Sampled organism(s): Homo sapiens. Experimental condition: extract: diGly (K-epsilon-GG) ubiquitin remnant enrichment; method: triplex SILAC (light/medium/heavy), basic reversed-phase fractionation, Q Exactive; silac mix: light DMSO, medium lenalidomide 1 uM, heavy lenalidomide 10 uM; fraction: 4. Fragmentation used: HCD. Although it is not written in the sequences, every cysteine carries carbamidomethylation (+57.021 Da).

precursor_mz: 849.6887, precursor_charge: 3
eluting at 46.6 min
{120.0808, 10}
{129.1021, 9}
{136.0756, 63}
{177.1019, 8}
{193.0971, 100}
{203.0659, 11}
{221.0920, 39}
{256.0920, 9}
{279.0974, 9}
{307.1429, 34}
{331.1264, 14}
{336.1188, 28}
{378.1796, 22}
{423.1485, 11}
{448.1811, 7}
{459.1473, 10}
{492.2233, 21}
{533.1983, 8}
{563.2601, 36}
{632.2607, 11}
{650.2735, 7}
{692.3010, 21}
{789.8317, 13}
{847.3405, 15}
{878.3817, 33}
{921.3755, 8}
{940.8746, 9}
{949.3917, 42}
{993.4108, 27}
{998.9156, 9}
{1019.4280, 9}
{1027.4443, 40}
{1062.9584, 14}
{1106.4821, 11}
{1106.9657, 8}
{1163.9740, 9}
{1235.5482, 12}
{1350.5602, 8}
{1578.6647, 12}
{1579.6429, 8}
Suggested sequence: GYDSAGVGFDGGN(deam)DKDWEANACKI (50%); alternatively GYDSAGVGFDGGNDKDWEAN(deam)ACKI (35%)
Protein: Glutamine--fructose-6-phosphate aminotransferase [isomerizing] 1 (GFPT1, Q06210)
Organism: Homo sapiens
Ion assignments for the first candidate:
{120.0808, 10} imm F
{129.1021, 9} ?
{136.0756, 63} imm Y
{177.1019, 8} ?
{193.0971, 100} a2+
{203.0659, 11} internal DS
{221.0920, 39} b2+
{256.0920, 9} ?
{279.0974, 9} internal YD
{307.1429, 34} ?
{331.1264, 14} ?
{336.1188, 28} b3+
{378.1796, 22} ?
{423.1485, 11} b4+
{448.1811, 7} ?
{459.1473, 10} ?
{492.2233, 21} ?
{533.1983, 8} b6-H2O+
{563.2601, 36} ?
{632.2607, 11} b7-H2O+
{650.2735, 7} b7+
{692.3010, 21} ?
{789.8317, 13} y14++
{847.3405, 15} y15++
{878.3817, 33} ?
{921.3755, 8} ?
{940.8746, 9} y17-NH3++
{949.3917, 42} y17++
{993.4108, 27} ?
{998.9156, 9} y18++
{1019.4280, 9} ?
{1027.4443, 40} y19++
{1062.9584, 14} y20++
{1106.4821, 11} y9+
{1106.9657, 8} ?
{1163.9740, 9} y22++
{1235.5482, 12} ?
{1350.5602, 8} ?
{1578.6647, 12} y14+
{1579.6429, 8} ?